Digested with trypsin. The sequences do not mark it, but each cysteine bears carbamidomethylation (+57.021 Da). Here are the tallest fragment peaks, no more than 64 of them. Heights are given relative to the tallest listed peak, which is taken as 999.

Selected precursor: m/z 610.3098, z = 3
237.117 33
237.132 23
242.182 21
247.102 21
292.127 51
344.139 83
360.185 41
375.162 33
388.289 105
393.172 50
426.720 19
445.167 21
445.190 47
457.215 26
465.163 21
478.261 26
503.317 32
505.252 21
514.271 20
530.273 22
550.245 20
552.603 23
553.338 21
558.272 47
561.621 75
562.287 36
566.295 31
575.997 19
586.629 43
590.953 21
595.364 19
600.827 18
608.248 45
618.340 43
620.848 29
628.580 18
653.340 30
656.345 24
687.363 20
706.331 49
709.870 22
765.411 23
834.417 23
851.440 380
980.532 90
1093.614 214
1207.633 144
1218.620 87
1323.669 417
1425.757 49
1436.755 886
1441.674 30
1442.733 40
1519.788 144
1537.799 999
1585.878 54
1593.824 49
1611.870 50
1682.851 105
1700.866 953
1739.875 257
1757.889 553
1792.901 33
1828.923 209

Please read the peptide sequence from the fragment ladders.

The precursor m/z of 610.3098 at charge 3+ translates to a neutral mass of 1827.908 Da.

Take water plus a proton (19.018) as the start and read the y series from the C-terminus:
y ion 388.289: +369.271 = an unread stretch
y ion 503.317: +115.028 = D
y ion 618.340: +115.023 = D
y ion 765.411: +147.071 = F
y ion 980.532: +215.121 = a gap that fits K + S (order open)
y ion 1093.614: +113.082 = L/I
y ion 1323.669: +230.055 = possibly D + D
y ion 1436.755: +113.086 = L/I
y ion 1537.799: +101.044 = T
y ion 1700.866: +163.067 = Y
y ion 1757.889: +57.023 = G
MH+ minus the last y ion: 71.03 = A

b series from the N-terminal end, starting value H+ (1.007):
b ion 292.127: +291.120 = a gap that fits Q + Y (order open)
b ion 393.172: +101.045 = T

Together the steps give AGYTL[gap 230.055]L[gap 215.121]FDD[gap 369.271], with each open stretch written as its mass. Any L could be I.

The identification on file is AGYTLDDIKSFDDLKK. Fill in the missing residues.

DD weighs 230.054, for the gap of 230.055.
KS weighs 215.127, for the gap of 215.121.
LKK weighs 369.274, for the gap of 369.271.
The whole peptide comes to 1827.925 Da, against 1827.908 measured.

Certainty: 0.99
Fragment ions: y(3) = 388.289 | y(4) = 503.317 | y(5) = 618.340 | y(6) = 765.411 | y(7)²⁺ = 426.720 | y(8) = 980.532 | y(9) = 1093.614 | y(11) = 1323.669 | y(12) = 1436.755 | y(13) = 1537.799 | y(14) = 1700.866 | y(15) = 1757.889 | y(15)³⁺ = 586.629 | b(3) = 292.127 | b(4) = 393.172 | y(7)-H2O = 834.417 | y(11)-H2O²⁺ = 653.340 | y(12)-H2O²⁺ = 709.870 | y(13)-H2O = 1519.788 | y(14)-H2O = 1682.851 | y(15)-H2O = 1739.875 | b(4)-H2O = 375.162 | parent = 1828.923 | internal-TLDD = 445.190